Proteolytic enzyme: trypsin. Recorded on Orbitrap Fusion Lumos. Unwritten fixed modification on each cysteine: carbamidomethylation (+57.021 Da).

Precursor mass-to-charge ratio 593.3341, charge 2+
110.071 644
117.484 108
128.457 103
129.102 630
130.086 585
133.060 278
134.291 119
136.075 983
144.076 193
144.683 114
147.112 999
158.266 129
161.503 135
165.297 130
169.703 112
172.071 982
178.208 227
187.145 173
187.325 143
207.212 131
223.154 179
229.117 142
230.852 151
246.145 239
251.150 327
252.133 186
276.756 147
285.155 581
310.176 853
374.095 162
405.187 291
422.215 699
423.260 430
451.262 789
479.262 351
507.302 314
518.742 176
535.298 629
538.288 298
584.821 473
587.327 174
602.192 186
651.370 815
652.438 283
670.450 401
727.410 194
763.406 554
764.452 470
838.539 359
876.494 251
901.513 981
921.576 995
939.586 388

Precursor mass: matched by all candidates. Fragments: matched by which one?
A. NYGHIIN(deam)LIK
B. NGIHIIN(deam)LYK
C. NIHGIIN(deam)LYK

Answer B: NGIHIIN(deam)LYK. The counts of b and y ions that match are 1 for A, 14 for B and 10 for C.

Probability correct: 99%
Matched peaks: 110.071 imm(H) | 129.102 y1-H2O | 130.086 y1-NH3 | 136.075 imm(Y) | 144.076 a2 | 147.112 y1 | 172.071 b2 | 223.154 IH-CO internal | 229.117 IN(deam) internal | 251.150 IH internal | 285.155 b3 | 310.176 y2 | 405.187 b4-NH3 | 422.215 b4 | 423.260 y3 | 451.262 y7++ | 479.262 HIIN(deam) internal | 507.302 a5 | 535.298 b5 | 538.288 y4 | 584.821 prec-NH3++ | 651.370 y5 | 763.406 b7 | 764.452 y6 | 876.494 b8 | 901.513 y7